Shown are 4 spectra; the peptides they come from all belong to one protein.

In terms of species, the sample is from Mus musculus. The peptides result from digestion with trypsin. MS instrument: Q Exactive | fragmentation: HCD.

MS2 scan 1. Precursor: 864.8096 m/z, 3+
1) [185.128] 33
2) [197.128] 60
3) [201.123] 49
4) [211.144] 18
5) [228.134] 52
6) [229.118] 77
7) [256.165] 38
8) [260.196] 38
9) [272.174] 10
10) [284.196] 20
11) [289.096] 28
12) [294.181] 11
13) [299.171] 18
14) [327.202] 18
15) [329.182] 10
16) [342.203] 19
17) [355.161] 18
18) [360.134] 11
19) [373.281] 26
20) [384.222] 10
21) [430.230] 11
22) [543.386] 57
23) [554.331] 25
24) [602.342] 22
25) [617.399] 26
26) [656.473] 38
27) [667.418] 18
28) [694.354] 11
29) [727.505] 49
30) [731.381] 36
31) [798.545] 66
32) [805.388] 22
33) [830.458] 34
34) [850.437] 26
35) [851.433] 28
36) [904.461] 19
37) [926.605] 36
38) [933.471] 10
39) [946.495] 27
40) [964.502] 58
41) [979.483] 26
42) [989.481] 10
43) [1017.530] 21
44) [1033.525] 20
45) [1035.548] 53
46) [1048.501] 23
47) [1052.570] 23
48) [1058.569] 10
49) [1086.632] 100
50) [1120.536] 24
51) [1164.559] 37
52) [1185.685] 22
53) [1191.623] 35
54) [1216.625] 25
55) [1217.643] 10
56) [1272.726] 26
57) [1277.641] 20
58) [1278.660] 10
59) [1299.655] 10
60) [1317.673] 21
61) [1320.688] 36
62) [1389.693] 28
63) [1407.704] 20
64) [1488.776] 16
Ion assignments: y_2 +LK 260.196, y_3 +I 373.281, y_5 +GL 543.386, y_6 +L 656.473, y_7 +A 727.505, y_8 +A 798.545, y_9 +Q 926.605, y_10 +C(+57.02) 1086.632, y_11 +V 1185.685, y_12 +S 1272.726, b_2 +DL 229.118, b_3 +L 342.203, b_8 851.433, b_9 +I 964.502, b_10 +A 1035.548, b_11 +K(+27.99) 1191.623, b_12 +E 1320.688, b_13 +S 1407.704, b_17++ 933.471, b_9-H2O 946.495, b_10-H2O 1017.530, b_13-H2O 1389.693, b_14-H2O 1488.776, a_2 201.123, internal IA 185.128, internal LP 211.144, internal AK(+27.99) 228.134, internal AAL 256.165, internal LGL 284.196, internal C(+57.02)Q 289.096, internal C(+57.02)QA 360.134, internal QAAL 384.222
Ranking:
* DLLPSHSTIAK(+27.99)ESVC(+57.02)QAALGLILK - 0.90

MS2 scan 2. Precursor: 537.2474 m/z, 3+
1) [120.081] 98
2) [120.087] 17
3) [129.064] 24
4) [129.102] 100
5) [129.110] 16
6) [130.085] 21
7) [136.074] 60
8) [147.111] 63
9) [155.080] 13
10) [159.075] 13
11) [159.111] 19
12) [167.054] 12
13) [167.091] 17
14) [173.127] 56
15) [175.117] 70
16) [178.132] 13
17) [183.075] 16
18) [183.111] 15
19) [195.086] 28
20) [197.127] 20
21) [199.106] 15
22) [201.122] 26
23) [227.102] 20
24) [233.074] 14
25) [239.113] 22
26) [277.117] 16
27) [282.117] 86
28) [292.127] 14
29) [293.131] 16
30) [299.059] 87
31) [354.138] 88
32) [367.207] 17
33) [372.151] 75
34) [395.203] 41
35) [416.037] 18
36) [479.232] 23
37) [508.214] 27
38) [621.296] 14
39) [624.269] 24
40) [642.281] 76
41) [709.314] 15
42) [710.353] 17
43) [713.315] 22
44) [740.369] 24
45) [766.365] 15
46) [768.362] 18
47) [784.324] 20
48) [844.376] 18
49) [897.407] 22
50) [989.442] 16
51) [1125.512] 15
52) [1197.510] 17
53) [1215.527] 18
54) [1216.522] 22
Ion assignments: y_3 +HTD 372.151, y_5++ +NV 293.131, y_6 +G 642.281, y_7 +A 713.315, y_9 +FE 989.442, y_11 +PE 1215.527, b_2 +LS 201.122, b_4 +GH 395.203, b_6 +PE 621.296, b_7 +F 768.362, b_8 +E 897.407, y_3-H2O 354.138, y_6-H2O 624.269, y_11-H2O 1197.510, b_2-H2O 183.111, a_2 173.127, a_4 367.207, a_7 740.369, internal SGH 282.117, imm. F 120.081, y_11 13C 1216.522
Ranking:
* LSGHPEFEAGNVHTD - 0.99

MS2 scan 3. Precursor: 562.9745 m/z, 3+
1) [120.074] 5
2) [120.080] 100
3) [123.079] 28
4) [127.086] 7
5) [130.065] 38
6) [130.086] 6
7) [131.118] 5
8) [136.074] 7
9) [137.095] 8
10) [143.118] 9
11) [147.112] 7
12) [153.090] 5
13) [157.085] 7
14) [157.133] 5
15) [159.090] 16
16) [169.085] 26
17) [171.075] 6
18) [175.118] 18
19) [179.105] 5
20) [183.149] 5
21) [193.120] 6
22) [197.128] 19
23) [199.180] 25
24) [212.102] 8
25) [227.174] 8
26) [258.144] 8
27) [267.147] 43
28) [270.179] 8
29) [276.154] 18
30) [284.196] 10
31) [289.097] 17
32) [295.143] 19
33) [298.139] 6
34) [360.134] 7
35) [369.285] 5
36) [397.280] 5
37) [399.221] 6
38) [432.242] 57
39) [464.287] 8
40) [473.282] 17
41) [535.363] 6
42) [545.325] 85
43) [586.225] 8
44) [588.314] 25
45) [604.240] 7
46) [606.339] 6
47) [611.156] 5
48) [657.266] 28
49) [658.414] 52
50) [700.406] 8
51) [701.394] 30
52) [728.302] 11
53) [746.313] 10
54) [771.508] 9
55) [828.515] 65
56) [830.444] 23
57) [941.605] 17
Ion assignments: y_1 +K 147.112, y_2 +E 276.154, y_3 +K(+27.99) 432.242, y_4 +L 545.325, y_5 +I 658.414, y_6 +L 771.508, y_7 +G 828.515, y_8 +L 941.605, b_5 604.240, b_7 +AA 746.313, y_1-NH3 130.086, y_2-H2O 258.144, b_3-H2O 298.139, b_5-H2O 586.225, b_6-H2O 657.266, b_7-H2O 728.302, internal LGL 284.196, internal C(+57.02)QA 360.134, internal LGLI 397.280, internal LK(+27.99)E 399.221
Ranking:
* ESVC(+57.02)QAALGLILK(+27.99)EK - 0.90

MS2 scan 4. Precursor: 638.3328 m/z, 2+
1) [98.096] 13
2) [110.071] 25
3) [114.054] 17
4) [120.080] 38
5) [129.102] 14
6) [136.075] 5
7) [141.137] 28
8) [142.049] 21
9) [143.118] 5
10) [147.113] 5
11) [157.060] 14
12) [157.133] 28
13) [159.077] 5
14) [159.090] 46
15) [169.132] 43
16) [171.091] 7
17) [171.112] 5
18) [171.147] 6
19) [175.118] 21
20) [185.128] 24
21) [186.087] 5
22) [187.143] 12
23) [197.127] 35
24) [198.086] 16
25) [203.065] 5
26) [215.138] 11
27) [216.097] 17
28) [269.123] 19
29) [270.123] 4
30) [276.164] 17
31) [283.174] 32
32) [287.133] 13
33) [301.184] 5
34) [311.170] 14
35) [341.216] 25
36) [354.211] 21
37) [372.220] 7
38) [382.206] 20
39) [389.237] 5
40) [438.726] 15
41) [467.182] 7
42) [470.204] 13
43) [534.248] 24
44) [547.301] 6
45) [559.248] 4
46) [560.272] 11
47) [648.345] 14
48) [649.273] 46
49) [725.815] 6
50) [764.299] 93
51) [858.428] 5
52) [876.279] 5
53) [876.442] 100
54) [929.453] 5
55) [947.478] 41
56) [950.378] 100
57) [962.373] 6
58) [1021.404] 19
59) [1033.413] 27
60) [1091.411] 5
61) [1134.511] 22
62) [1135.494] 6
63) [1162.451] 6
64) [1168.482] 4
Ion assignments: y_1 +K 147.113, y_3 +IE 389.237, y_5 +GT 547.301, y_6 +T 648.345, y_8 +PM 876.442, y_8++ 438.726, y_9 +A 947.478, b_3 +GGT 216.097, y_1-H2O 129.102, y_8-H2O 858.428, b_3-H2O 198.086, b_4-H2O 311.170, b_5-H2O 382.206
Ranking:
* GGTIAPMTGTIEK - 0.99

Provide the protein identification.
Methylcrotonoyl-CoA carboxylase subunit alpha, mitochondrial (Mccc1, Q99MR8).

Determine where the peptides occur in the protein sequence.
LSGHPEFEAGNVHTD (469-483), DLLPSHSTIAKESVCQAALGLILK (491-514), ESVCQAALGLILKEK (502-516), GGTIAPMTGTIEK (643-655).

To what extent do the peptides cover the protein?
Out of 717 residues, 54; that is 8%.